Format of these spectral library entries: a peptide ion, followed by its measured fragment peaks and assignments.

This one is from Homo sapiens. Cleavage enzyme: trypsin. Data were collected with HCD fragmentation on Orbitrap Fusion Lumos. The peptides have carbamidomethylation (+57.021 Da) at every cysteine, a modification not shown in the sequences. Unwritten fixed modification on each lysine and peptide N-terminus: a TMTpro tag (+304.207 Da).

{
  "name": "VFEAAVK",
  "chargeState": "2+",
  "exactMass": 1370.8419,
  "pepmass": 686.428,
  "mz_values": [178.41, 178.41, 179.17, 230.17, 232.18, 233.18, 248.19, 277.12, 304.23, 305.21, 348.16, 376.29, 388.29, 403.28, 404.28, 419.19, 450.32, 451.32, 523.36, 550.39, 551.35, 621.43, 652.40, 677.42, 680.39, 692.46, 723.44, 739.41, 751.43, 794.47, 803.49, 807.44, 808.44, 811.45, 812.45, 813.46, 821.51, 822.47, 893.54, 921.54, 939.55, 950.57, 968.57, 978.55, 986.56, 987.57, 1067.64, 1124.67, 1139.68, 1142.69, 1181.69, 1192.71, 1193.70, 1196.70, 1197.71, 1198.71, 1199.71, 1209.72, 1210.72, 1211.71, 1214.72, 1215.73, 1216.73, 1243.72],
  "intensity_values": [37, 7, 3, 33, 6, 12, 3, 2, 2, 32, 4, 39, 5, 2, 99, 5, 2, 87, 4, 41, 29, 47, 9, 7, 64, 48, 6, 3, 59, 7, 3, 3, 3, 2, 2, 3, 25, 83, 7, 68, 6, 2, 84, 3, 2, 3, 20, 2, 10, 20, 2, 4, 6, 3, 4, 5, 6, 23, 68, 100, 61, 69, 100, 2],
  "ion": ["", "", "", "", "", "", "", "internal FE", "", "intact tag", "internal FEA", "a1", "", "", "b1", "internal FEAA", "", "y1", "a2", "y2", "b2", "y3", "a3", "parent-H2O^2+", "b3", "y4", "a4", "", "b4", "a5", "y5-H2O", "", "", "", "", "", "y5", "b5", "a6", "b6", "", "y6-H2O", "y6", "", "", "", "", "", "", "", "", "", "", "", "", "", "", "", "", "", "", "", "", ""]
}
Probability correct: 99%